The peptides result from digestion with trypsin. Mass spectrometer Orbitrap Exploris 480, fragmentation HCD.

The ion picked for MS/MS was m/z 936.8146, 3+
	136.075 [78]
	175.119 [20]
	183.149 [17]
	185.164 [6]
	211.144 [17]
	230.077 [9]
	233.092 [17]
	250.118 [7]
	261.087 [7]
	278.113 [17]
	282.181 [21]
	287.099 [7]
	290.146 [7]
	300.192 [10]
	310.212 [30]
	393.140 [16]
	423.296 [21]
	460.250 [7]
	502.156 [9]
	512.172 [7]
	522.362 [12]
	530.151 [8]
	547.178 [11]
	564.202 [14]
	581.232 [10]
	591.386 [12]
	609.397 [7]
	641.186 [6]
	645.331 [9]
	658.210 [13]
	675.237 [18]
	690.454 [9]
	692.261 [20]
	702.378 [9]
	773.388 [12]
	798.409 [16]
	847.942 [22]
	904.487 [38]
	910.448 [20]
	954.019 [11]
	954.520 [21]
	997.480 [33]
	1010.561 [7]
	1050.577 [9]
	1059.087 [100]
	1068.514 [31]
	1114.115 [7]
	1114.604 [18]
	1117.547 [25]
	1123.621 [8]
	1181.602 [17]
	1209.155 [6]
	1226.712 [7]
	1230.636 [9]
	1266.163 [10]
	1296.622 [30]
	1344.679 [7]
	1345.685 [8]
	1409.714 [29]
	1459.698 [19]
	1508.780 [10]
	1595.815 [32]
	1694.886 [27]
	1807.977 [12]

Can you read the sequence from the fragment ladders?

Given a precursor m/z of 936.8146 and a charge of 3+, the neutral mass equals 2807.422 Da.

y ladder (C-terminus first), start = water + proton (19.018):
y1 175.119: +156.101 = R
y2 290.146: +115.027 = D
y ion 645.331: +355.185 = unidentified residues
y ion 773.388: +128.057 = Q
y ion 910.448: +137.060 = H
y ion 997.480: +87.032 = S
y ion 1068.514: +71.034 = A
y ion 1181.602: +113.088 = L/I
y ion 1296.622: +115.020 = D
y ion 1409.714: +113.092 = L/I
y ion 1508.780: +99.066 = V
y ion 1595.815: +87.035 = S
y ion 1694.886: +99.071 = V
y ion 1807.977: +113.091 = L/I
From the last y ion up to MH+: 1000.45 = unidentified residues

b ladder as read from the N-terminus, with a proton (1.007) as the base:
b2 278.113: +277.106 = tentatively N + Y, order unknown
b3 393.140: +115.027 = D
b5 564.202: +171.062 = tentatively G + N, order unknown
b6 692.261: +128.059 = Q

Given the precursor mass, the b ion at 692.261 and the y ion at 1807.977 break bonds that are 309.20 apart: unidentified residues

From these steps alone: {277.106}D{171.062}Q{309.20}LVSVLDLASHQ{355.185}DR. Mass does not tell L from I, so L stands for either.

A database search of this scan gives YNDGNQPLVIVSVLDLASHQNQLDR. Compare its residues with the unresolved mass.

- YN: calculated 277.106, observed 277.106
- GN: calculated 171.064, observed 171.062
- PLV: calculated 309.205, observed 309.20
- NQL: calculated 355.186, observed 355.185
The whole peptide comes to 2807.420 Da, against 2807.422 measured.

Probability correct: 99%
Fragment ions: 1059.087 y19^2 | 136.075 imm Y | 904.487 y16^2 | 997.480 y8 | 1595.815 y14 | 1068.514 y9 | 1296.622 y11 | 310.212 int(PLV) | 1409.714 y12 | 1694.886 y15 | 847.942 y15^2 | 954.520 y17^2 M+1 | 423.296 int(PLVI) | 282.181 int(IVS-H2O) | 692.261 b6 | 175.119 y1 | 910.448 y7 | 1114.604 y20-NH3^2 | 675.237 b6-NH3 | 1181.602 y10 | 183.149 int(PL-CO) | 278.113 b2 | 211.144 int(PL) | 798.409 y14^2 | 393.140 b3 | 564.202 b5 | 522.362 int(PLVIV) | 773.388 y6 | 1807.977 y16 | 547.178 b5-NH3 | 954.019 y17^2 | 1508.780 y13 | 1266.163 y23^2 | 300.192 int(IVS) | 645.331 y5 | 1050.577 y19-NH3^2 | 230.077 int(ND) | 1010.561 y18^2 | 1114.115 y20-H2O^2 | 609.397 int(PLVIVS) | 287.099 int(NDG) | 290.146 y2 | 261.087 b2-NH3 | 250.118 a2